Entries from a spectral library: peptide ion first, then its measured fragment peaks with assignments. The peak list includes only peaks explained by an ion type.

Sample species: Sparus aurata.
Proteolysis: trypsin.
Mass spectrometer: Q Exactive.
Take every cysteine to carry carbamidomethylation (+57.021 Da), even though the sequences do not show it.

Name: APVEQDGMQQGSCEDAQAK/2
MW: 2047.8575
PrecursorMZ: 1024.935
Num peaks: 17
141.102 53 a2
169.097 69 b2
169.133 33 int(PV-CO)
197.128 48 int(PV)
218.150 38 y2
268.166 35 b3
346.209 28 y3
397.208 88 b4
417.245 90 y4
525.266 51 b5
908.375 38 y8
965.400 100 y9
1076.437 39 y10-NH3
1093.460 57 y10
1221.527 36 y11
1409.573 59 y13
1524.605 92 y14
P(correct): 0.99

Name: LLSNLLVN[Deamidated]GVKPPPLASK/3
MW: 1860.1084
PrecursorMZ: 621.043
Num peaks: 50
129.102 48 y1-H2O
130.086 10 y1-NH3
147.112 20 y1
157.133 4 int(LA-CO)
185.128 4 int(LA)
185.164 10 int(LV-CO)
199.179 100 a2
200.138 7 int(NL-CO)
201.122 13 y4-NH3 2+
202.081 40 int(SN)
213.159 6 int(LV)
227.174 38 b2
228.133 11 int(NL)
234.144 12 y2
272.123 4 int(VN[Deamidated]G)
287.170 5 y3-H2O
296.195 6 b3-H2O
297.155 5 int(LSN-H2O)
305.180 7 y3
314.206 5 b3
315.164 62 int(LSN)
341.217 9 int(NLL)
355.214 5 y7 2+
400.253 7 y4-H2O
405.249 4 int(PPPL)
410.239 4 b4-H2O
411.220 7 b4-NH3
419.262 4 y8 2+
428.248 24 b4
497.308 7 y10 2+
515.317 6 y5
554.819 24 y11 2+
604.352 19 y12 2+
612.368 15 y6
660.894 20 y13 2+
691.412 6 y7-H2O
709.420 81 y7
717.437 8 y14 2+
717.938 12 y14 2+ 13C
808.970 4 y16-H2O 2+
809.467 8 y16-NH3 2+
817.973 27 y16 2+
837.514 12 y8
874.517 4 y17 2+
993.605 13 y10
1090.622 4 y11-H2O
1091.621 4 y11-H2O 13C
1108.631 50 y11
1207.699 23 y12
1320.774 6 y13
P(correct): 0.99